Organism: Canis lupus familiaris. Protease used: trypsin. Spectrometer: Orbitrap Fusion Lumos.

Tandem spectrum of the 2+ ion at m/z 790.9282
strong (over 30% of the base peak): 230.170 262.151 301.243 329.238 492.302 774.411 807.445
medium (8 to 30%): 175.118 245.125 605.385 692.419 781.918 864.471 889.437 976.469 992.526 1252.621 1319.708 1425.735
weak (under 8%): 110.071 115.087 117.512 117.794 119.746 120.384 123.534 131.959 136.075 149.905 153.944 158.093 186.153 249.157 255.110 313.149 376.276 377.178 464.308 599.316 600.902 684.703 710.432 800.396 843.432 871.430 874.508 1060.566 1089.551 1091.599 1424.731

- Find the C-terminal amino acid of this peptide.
  The residue is arginine (R).

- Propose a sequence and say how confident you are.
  {"(tmt)-VYISN(deam)GQVLDSR": "99%"}

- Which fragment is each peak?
  262.15,y2
774.41,y7
230.17,intact tag
492.30,b2
329.24,b1
807.45,b5
301.24,a1
605.39,b3
1252.62,y11
1319.71,b10
889.44,y8
992.53,b7
976.47,y9
692.42,b4
175.12,y1
245.13,y2-NH3
864.47,b6
781.92,precursor-H2O++
1089.55,y10
158.09,y1-NH3
1091.60,b8
871.43,y8-H2O
377.18,y3
464.31,a2
136.08,imm(Y)

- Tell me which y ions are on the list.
  y1, y2, y3, y7, y8, y9, y10 and y11.

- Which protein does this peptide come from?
  Selenoprotein K (SELENOK, A0A8C0PT86), residues 2 to 13.